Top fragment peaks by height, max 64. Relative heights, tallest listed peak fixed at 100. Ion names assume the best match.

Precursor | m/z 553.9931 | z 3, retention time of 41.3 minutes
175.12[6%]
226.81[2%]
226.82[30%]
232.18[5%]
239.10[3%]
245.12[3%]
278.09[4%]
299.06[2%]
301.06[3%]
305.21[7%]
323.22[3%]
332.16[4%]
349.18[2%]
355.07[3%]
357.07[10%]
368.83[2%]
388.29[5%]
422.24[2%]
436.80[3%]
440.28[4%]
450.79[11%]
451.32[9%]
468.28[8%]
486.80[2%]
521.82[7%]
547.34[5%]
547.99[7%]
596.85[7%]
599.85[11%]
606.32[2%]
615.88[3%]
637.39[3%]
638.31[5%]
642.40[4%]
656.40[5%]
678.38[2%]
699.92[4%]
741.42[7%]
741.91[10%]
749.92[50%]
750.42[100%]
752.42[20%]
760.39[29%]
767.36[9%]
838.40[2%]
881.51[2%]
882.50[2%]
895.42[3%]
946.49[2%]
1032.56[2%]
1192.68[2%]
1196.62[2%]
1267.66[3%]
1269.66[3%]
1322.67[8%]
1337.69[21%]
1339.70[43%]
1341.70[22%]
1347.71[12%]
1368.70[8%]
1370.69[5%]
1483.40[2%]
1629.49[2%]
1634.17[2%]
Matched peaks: y1 = 175.12, y3 = 349.18, y6 = 606.32, y8 = 760.39, y9 = 1192.68, y9^2 = 596.85, b1 = 468.28, b2^2 = 450.79, b6^2 = 599.85, b7^2 = 656.40, b8^2 = 699.92, y2-17 = 245.12, y3-17 = 332.16, a1 = 440.28, p-18^3 = 547.99, tag ion = 305.21
Sequence: (+304.21)-YK(+304.21)PGSGISSR (confidence 99%)
PTMs: a TMTpro tag on the N-terminus and a TMTpro tag on K2
Formula: C61[13C]14H124N16[15N]4O21
Monoisotopic mass: 1658.9601 Da
Precursor error: -1.6 ppm
Share of listed intensity explained: 19%
Cleavages seen: 7 of 9
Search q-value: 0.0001
Precursor neutral mass: 1658.957 Da

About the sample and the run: Peptides were generated by digestion with trypsin. For these measurements the instrument was Orbitrap Fusion Lumos.